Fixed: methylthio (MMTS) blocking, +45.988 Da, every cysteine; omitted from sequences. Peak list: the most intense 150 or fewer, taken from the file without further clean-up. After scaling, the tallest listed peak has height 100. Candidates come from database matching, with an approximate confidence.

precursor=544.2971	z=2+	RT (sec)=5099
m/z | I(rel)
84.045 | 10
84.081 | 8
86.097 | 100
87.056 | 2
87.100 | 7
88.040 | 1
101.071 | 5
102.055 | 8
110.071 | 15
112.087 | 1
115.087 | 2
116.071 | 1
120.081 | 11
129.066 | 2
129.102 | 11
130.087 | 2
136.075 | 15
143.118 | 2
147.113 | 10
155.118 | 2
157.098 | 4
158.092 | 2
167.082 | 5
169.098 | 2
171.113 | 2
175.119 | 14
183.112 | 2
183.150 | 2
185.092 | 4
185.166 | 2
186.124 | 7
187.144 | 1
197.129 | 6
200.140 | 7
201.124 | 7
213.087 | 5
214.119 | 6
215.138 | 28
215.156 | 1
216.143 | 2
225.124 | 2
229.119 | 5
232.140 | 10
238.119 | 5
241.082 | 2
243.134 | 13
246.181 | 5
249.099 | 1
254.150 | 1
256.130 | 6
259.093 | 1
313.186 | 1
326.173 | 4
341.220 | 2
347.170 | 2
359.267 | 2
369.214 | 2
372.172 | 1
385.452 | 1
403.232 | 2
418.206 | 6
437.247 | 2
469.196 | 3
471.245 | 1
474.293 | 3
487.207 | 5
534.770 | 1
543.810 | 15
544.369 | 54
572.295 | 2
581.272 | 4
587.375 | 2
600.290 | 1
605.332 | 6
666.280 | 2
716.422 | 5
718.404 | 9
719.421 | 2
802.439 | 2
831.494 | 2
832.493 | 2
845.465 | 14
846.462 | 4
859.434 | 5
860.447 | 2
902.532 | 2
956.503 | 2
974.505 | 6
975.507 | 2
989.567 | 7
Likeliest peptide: LEEEIDIVK
Reliability: very strong, 99%
Modifications: none; Formula: C48H82N10O18; Calculated mass: 1086.5809 Da; Backbone bonds with an ion: 8 of 8; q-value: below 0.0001
Fragment assignments: y1 147.113, y2 246.181, y3 359.267, y4 474.293, y5 587.375, y6 716.422, y7 845.465, y8 974.505, b2 243.134, b3 372.172, y1-H2O 129.102, y1-NH3 130.087, y8-H2O 956.503, b2-H2O 225.124, a2 215.138, internal ID-CO 201.124, internal ID 229.119, internal EE-H2O 241.082, internal EE 259.093, internal EIDI 471.245, internal EEID 487.207, imm. E-H2O 84.045, imm. K-NH3 84.081, imm. L/I 86.097, imm. D 88.040, imm. E 102.055, imm. L/I iso1 87.100, a2 iso1 216.143, y7 iso1 846.462, y8 iso1 975.507

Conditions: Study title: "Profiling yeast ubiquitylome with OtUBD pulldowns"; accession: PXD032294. Sample species: Saccharomyces cerevisiae. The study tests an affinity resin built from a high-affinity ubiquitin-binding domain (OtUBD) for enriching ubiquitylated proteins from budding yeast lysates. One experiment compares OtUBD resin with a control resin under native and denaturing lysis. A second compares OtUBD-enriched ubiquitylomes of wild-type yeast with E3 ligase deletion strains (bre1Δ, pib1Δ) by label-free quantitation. Sample details: material: whole cell lysate, affinity pulldown eluate; medium: YPD; time: mid-exponential phase. Peptides were generated by digestion with trypsin. Instrument: Q Exactive.